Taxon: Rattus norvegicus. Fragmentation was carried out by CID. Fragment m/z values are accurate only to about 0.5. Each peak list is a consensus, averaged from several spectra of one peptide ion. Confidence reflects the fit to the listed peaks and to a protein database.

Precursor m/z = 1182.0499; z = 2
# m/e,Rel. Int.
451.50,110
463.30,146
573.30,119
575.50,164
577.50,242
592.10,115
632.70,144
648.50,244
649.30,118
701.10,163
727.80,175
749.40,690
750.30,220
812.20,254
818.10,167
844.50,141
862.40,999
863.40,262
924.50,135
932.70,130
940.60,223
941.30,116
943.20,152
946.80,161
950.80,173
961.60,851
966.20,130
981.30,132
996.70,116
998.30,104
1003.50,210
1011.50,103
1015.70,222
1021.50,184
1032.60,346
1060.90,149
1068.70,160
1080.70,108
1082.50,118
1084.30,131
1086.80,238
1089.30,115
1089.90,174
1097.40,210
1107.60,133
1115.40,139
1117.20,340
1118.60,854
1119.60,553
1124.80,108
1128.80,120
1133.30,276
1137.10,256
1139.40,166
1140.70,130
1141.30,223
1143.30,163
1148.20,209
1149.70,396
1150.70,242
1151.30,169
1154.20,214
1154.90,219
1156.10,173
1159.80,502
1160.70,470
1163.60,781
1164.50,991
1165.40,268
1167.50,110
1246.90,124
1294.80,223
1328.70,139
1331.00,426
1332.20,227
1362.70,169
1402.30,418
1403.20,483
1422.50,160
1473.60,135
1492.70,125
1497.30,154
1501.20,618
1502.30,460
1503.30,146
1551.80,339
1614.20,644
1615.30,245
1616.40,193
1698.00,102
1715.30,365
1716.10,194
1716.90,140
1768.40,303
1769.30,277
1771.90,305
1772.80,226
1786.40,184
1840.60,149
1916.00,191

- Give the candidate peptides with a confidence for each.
  (+42.01)-SADFEGYEQDFAVLTAEITSK, 0.99

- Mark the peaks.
  577.50  y5
648.50  y6
749.40  y7
862.40  y8
961.60  y9
1032.60  y10
1294.80  y12
1551.80  y14
1771.90  y16
463.30  b4
592.10  b5
812.20  b7
941.30  b8
1402.30  b12
1916.00  b17
844.50  y8-H2O
1167.50  b10-NH3
750.30  y7+i
863.40  y8+i
1772.80  y16+i